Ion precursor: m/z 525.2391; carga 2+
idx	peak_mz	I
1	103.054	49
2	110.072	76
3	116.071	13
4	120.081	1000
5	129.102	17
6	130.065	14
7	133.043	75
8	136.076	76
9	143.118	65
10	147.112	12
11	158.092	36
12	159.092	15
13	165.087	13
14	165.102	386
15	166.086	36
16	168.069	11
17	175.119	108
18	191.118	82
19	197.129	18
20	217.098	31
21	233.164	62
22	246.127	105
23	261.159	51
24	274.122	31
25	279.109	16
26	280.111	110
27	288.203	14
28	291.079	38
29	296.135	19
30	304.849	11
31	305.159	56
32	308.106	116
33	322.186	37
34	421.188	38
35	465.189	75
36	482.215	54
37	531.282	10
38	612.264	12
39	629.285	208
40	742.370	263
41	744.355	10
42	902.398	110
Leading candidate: FC(+57.02)LFC(+57.02)FR
Confidence in the match: 99%
Chemical formula: C49H68N12O10S2
Error: +1.3 ppm
Cleavages seen: 6 of 6
Organism: Homo sapiens
Observed mass: 1048.464 Da
Identified fragments:
imm(F): 120.081
imm(C(cam)): 133.043
y1-NH3: 158.092
y1: 175.119
internal-LF-CO: 233.164
internal-C(+57.02)L-CO: 246.127
internal-LF: 261.159
internal-C(+57.02)L: 274.122
a2: 280.111
y2-NH3: 305.159
b2: 308.106
y2: 322.186
b3: 421.188
y3-NH3: 465.189
y3: 482.215
y4-NH3: 612.264
y4: 629.285
y5: 742.370
y6: 902.398

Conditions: Sampled organism(s): Homo sapiens. Sample details: material: liver tissue; method: LC-MS/MS, Q Exactive HF. enzyme=trypsin. The experiment used HCD for fragmentation.